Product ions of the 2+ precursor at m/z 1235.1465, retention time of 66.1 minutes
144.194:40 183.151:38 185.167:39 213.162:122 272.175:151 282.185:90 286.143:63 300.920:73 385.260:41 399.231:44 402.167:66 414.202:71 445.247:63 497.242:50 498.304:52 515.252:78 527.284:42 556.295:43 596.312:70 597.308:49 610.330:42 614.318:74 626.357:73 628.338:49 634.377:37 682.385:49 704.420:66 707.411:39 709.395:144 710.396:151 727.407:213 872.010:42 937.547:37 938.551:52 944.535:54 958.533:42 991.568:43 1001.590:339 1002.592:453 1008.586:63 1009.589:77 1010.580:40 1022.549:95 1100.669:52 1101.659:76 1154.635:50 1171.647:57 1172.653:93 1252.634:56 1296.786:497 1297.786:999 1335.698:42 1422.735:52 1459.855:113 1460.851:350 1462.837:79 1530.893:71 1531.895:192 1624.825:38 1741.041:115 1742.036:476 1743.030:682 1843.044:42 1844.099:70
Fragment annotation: 556.30 b7-H2O+, 707.41 y6+, 1022.55 y9+, 1252.63 y11+, 1422.74 y13+, 1624.83 y15+
Possible identities:
- GLAGAGFLSAMAGITEPAM[Oxidation]YGINLK - 0.60
Another precursor seems to contribute: VLLGDQTPIAYPVVPTVAFTLPR, 2+, precursor 1234.22. Ions: 213.16 b2+, 272.18 y2+, 385.26 y3+, 626.36 b6+, 727.41 b7+, 937.55 b9+, 1001.59 y9+, 1008.59 b10+, 1171.65 b11+, 1296.79 y12+

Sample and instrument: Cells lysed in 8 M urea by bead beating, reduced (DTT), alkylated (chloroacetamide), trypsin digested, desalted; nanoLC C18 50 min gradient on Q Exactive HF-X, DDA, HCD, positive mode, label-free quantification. Sample details: material: bacterial cells; medium: meat simulation medium; time: exponential growth phase. The protein sample was treated with trypsin for digestion. The mass spectrometer used was Q Exactive HF-X, with HCD as the fragmentation method.